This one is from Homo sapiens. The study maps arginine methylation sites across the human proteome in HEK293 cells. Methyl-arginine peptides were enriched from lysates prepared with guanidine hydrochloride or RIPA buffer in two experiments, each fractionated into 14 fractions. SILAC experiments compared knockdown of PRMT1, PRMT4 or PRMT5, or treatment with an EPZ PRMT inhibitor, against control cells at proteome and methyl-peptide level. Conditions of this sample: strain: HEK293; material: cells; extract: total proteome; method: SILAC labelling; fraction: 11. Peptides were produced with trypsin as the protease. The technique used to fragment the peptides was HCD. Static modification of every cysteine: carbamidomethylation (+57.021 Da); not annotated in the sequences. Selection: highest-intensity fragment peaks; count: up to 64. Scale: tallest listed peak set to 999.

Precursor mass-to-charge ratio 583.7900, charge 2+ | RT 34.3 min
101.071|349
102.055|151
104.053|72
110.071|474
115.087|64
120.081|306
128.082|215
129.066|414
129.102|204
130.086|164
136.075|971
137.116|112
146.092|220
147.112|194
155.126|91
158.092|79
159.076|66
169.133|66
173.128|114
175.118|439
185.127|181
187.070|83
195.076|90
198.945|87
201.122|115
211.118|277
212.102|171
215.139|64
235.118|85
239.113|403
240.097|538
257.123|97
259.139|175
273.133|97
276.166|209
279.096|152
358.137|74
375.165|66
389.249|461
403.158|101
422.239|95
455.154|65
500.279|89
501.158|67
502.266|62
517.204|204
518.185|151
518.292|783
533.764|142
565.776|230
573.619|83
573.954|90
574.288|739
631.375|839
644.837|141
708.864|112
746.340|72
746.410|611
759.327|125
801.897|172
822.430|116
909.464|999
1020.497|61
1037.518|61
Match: QQYDIEITR isolated at M+1
Probability correct: 90%
Other possibilities: -
Theoretical neutral mass: 1164.5775 Da
Backbone bonds with an ion: 7 of 8
From protein: Coiled-coil domain-containing protein 14 (CCDC14, Q49A88)
Residues: 585-593
Precursor neutral mass: 1165.565 Da (M+1 peak)
Peak identities:
  909.46 y7
  136.08 imm(Y)
  631.38 y5
  518.29 y4
  574.29 parent-H2O^2+
  240.10 b2-NH3
  389.25 y3
  175.12 y1
  239.11 b2-H2O
  101.07 a1
  276.17 y2
  517.20 b4-H2O
  259.14 y2-NH3
  279.10 int YD
  518.19 b4-NH3
  102.06 imm(E)
  759.33 b6-H2O
  403.16 b3-NH3
  257.12 b2
  500.28 y4-H2O
  158.09 y1-NH3
  215.14 int IT
  1020.50 y8-NH3
  1037.52 y8